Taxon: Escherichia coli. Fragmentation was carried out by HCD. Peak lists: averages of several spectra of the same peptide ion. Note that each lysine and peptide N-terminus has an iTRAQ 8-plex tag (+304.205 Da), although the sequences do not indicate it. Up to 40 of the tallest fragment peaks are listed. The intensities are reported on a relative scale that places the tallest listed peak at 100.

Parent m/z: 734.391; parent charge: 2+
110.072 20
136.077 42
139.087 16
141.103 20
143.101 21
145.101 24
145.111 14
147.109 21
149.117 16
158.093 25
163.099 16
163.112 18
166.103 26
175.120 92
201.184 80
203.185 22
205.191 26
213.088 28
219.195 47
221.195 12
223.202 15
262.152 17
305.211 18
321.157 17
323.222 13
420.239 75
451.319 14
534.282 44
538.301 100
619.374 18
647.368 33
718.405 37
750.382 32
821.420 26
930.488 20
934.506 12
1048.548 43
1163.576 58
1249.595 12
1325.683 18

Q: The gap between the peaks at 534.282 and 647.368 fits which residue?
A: Gap 113.086: leucine or isoleucine (L/I), residue mass 113.084.

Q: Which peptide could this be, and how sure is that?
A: DNLAPDLSYR
Estimated probability: 0.99

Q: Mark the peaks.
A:
ion	m/z
Imm-Y	136.077
y(1)-NH3+	158.093
y(1)+	175.120
PD internal	213.088
tag ion	305.211
y(2)-NH3+	321.157
b(1)+	420.239
b(2)+	534.282
y(4)+	538.301
a(3)+	619.374
b(3)+	647.368
b(4)+	718.405
y(6)+	750.382
y(7)+	821.420
b(6)+	930.488
y(8)+	934.506
y(9)+	1048.548

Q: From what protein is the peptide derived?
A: Fumarate reductase iron-sulfur subunit (frdB, P0AC47), residues 46 to 55.

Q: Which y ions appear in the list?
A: y1, y4, y6, y7, y8 and y9.

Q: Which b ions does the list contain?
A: b1, b2, b3, b4 and b6.